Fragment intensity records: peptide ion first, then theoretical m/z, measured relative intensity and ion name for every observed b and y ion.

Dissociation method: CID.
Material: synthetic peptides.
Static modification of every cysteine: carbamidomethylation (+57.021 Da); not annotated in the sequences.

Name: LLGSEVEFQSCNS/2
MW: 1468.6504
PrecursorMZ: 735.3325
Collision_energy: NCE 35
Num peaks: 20
220.093 56 y2
227.175 27 b2
284.197 14 b3
371.229 5 b4
380.123 207 y3
467.155 999 y4
500.271 147 b5
595.214 808 y5
599.340 454 b6
728.383 54 b7
742.282 387 y6
871.325 718 y7
875.451 312 b8
970.393 224 y8
1003.509 838 b9
1090.542 179 b10
1099.436 3 y9
1243.490 62 y11
1250.572 250 b11
1356.574 8 y12

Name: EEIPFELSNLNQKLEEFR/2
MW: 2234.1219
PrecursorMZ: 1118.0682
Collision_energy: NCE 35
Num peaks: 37
322.187 88 y2
372.177 15 b3
451.230 167 y3
469.229 12 b4
580.273 242 y4
616.298 28 b5
645.844 8 y10(2+)
689.360 44 y11(2+)
693.357 348 y5
745.902 223 y12(2+)
771.894 7 b13(2+)
810.423 158 y13(2+)
821.452 255 y6
828.436 3 b14(2+)
858.424 74 b7
883.957 56 y14(2+)
945.456 26 b8
949.510 186 y7
957.478 4 b16(2+)
1053.547 98 y17(2+)
1059.499 38 b9
1063.553 589 y8
1172.583 69 b10
1176.637 290 y9
1286.626 22 b11
1290.680 427 y10
1377.712 999 y11
1414.685 60 b12
1490.796 552 y12
1542.780 107 b13
1619.839 168 y13
1655.864 81 b14
1766.907 109 y14
1784.906 67 b15
1863.960 242 y15
1913.949 76 b16
1977.044 5 y16

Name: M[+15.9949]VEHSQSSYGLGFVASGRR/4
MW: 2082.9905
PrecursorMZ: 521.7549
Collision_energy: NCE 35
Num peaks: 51
159.096 7 y4(3+)
166.114 3 y2(2+)
175.119 20 y1
238.140 8 y4(2+)
247.111 40 b2
257.110 6 b4(2+)
264.821 21 y7(3+)
273.659 4 y5(2+)
323.193 19 y6(2+)
331.220 10 y2
340.530 21 y10(3+)
364.655 93 b6(2+)
376.154 47 b3
388.242 16 y3
394.884 90 y11(3+)
396.727 50 y7(2+)
408.171 99 b7(2+)
423.895 47 y12(3+)
425.238 332 y8(2+)
451.687 228 b8(2+)
452.905 55 y13(3+)
475.274 33 y4
481.780 85 y9(2+)
495.592 61 y14(3+)
510.291 661 y10(2+)
513.213 999 b4
533.219 17 b9(2+)
561.730 69 b10(2+)
570.289 58 y16(3+)
591.823 358 y11(2+)
600.245 20 b5
613.303 326 y17(3+)
618.272 78 b11(2+)
635.339 361 y12(2+)
637.300 34 b18(3+)
646.326 203 y18(3+)
646.782 203 b12(2+)
678.855 251 y13(2+)
720.317 18 b13(2+)
728.303 54 b6
742.884 23 y14(2+)
786.400 15 y15(2+)
792.448 17 y7
805.369 4 b15(2+)
815.335 27 b7
849.469 6 y8
877.396 4 b17(2+)
902.367 38 b8
955.447 1 b18(2+)
1065.431 3 b9
1122.452 14 b10

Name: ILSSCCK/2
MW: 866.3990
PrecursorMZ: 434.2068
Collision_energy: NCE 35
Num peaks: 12
147.113 123 y1
227.175 282 b2
307.143 5 y2
314.207 28 b3
321.123 21 y5(2+)
377.665 44 y6(2+)
467.174 19 y3
554.206 48 y4
561.270 4 b5
641.238 999 y5
721.301 12 b6
754.322 69 y6

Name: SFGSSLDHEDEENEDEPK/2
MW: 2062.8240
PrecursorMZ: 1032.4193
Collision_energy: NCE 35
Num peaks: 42
373.208 89 y3
379.161 19 b4
466.193 14 b5
488.235 141 y4
538.220 21 b10(2+)
552.720 3 y9(2+)
579.277 35 b6
602.741 16 b11(2+)
617.241 127 y10(2+)
617.278 127 y5
667.263 10 b12(2+)
685.771 158 y11(2+)
694.304 111 b7
731.321 388 y6
743.284 51 y12(2+)
788.805 50 b14(2+)
799.826 130 y13(2+)
831.363 335 b8
843.342 286 y14(2+)
846.319 60 b15(2+)
860.363 310 y7
886.858 205 y15(2+)
910.840 62 b16(2+)
915.369 911 y16(2+)
959.367 47 b17(2+)
960.406 365 b9
989.406 699 y8
1075.433 460 b10
1104.433 523 y9
1204.475 262 b11
1233.475 537 y10
1333.518 335 b12
1370.534 874 y11
1447.561 108 b13
1485.561 475 y12
1576.603 205 b14
1598.645 66 y13
1685.677 23 y14
1691.630 638 b15
1772.709 13 y15
1820.673 999 b16
1829.731 23 y16

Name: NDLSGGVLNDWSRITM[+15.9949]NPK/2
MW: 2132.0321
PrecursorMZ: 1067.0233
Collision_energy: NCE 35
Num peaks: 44
343.161 15 b3
358.208 25 y3
430.193 12 b4
487.215 6 b5
505.244 32 y4
544.236 6 b6
574.798 11 y9(2+)
606.292 65 y5
632.311 25 y10(2+)
643.305 57 b7
689.333 13 y11(2+)
719.376 44 y6
745.875 39 y12(2+)
756.389 53 b8
764.381 35 b14(2+)
795.409 47 y13(2+)
823.920 46 y14(2+)
852.430 77 y15(2+)
870.432 39 b9
875.477 73 y7
888.423 20 b16(2+)
895.946 75 y16(2+)
945.444 93 b17(2+)
952.488 999 y17(2+)
962.509 89 y8
985.458 212 b10
993.971 137 b18(2+)
1010.002 134 y18(2+)
1148.588 428 y9
1171.538 7 b11
1258.570 14 b12
1263.615 83 y10
1377.658 127 y11
1414.671 115 b13
1490.742 121 y12
1527.755 161 b14
1589.810 19 y13
1628.803 97 b15
1646.832 8 y14
1703.853 21 y15
1775.838 135 b16
1790.885 16 y16
1889.881 172 b17
1986.934 9 b18